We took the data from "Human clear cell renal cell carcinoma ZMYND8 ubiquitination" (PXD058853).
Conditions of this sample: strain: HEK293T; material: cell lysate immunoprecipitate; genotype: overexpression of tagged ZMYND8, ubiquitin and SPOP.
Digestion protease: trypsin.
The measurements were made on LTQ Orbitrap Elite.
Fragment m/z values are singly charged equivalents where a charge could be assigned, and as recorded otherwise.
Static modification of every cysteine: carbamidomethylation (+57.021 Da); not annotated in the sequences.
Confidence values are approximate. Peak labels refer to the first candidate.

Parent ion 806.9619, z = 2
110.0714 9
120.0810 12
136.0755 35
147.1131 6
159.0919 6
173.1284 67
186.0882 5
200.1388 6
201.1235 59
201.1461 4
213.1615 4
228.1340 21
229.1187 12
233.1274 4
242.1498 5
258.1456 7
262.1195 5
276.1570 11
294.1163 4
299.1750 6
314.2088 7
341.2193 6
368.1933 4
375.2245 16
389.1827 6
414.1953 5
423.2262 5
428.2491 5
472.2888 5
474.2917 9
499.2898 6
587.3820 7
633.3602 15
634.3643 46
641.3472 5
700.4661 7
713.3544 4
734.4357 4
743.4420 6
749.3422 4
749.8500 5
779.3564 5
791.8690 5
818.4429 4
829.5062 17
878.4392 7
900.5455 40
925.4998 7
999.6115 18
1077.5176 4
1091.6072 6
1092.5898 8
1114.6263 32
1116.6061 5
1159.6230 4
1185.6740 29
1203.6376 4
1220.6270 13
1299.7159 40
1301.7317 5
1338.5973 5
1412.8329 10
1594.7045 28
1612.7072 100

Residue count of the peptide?
15 amino acid residues.

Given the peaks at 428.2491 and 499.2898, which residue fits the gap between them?
The gap amounts to 71.0407; the matching residue is alanine (A) at residue mass 71.0371.

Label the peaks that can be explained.
y1 (147.1131), a2 (173.1284), internal-NA (186.0882), internal-LN-CO (200.1388), b2 (201.1235), internal-LV (213.1615), internal-LN (228.1340), internal-VE (229.1187), y2-H2O (258.1456), y2 (276.1570), b3 (314.2088), internal-ILN (341.2193), y3 (375.2245), b4 (428.2491), y4 (474.2917), b5 (499.2898), y5 (587.3820), y6 (700.4661), y7 (829.5062), y8 (900.5455), y9 (999.6115), y10 (1114.6263), y11 (1185.6740), y12 (1299.7159)

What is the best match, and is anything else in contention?
SILNADVAELLVVEK
Conf.: 0.99